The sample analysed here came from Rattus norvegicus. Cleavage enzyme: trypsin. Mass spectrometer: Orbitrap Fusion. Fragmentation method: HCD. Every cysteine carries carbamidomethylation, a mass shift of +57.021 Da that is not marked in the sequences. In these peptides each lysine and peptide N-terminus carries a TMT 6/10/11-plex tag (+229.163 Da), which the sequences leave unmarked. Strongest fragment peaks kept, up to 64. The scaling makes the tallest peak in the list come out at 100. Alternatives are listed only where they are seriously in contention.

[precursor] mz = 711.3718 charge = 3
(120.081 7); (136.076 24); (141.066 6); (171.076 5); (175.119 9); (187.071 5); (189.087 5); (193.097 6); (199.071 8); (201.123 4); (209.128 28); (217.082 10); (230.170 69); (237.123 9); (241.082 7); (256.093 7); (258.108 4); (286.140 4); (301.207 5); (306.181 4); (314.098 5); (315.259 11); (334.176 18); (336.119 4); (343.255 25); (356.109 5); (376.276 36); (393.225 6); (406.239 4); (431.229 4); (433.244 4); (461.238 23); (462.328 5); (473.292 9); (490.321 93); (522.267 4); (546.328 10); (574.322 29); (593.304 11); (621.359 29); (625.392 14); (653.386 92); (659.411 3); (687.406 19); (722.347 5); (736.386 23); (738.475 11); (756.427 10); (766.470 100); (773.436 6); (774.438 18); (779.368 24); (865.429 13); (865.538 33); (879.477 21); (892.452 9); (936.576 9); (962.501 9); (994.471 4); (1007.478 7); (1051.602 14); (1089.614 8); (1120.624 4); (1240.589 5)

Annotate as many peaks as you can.
mz,ion
120.08,imm(F)
136.08,imm(Y)
187.07,internal AD
189.09,internal SE-28
199.07,internal SE-18
217.08,internal SE
230.17,whole tag
286.14,internal VAD
315.26,a1
343.26,b1
376.28,y1
462.33,a2
473.29,y2-17
490.32,b2
621.36,y3
625.39,a3
653.39,b3
736.39,y4
738.48,a4
766.47,b4
865.43,y5
865.54,b5
936.58,b6
994.47,y6
1051.60,b7
1120.62,b8-18

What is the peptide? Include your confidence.
IFYLVADSEEDMNK
Estimated confidence: almost certain, 99%
Could also be: none found
Looks chimeric with: ACLISMGYDLGEAEFAR, 3+, precursor 711.35. Ions: y1 175.12, y3 393.23, b2 461.24, y4 522.27, b3 574.32, y5 593.30, b4 687.41, y6 722.35, b5 774.44, y7 779.37, y8 892.45, b7 962.50, y9 1007.48, b9 1240.59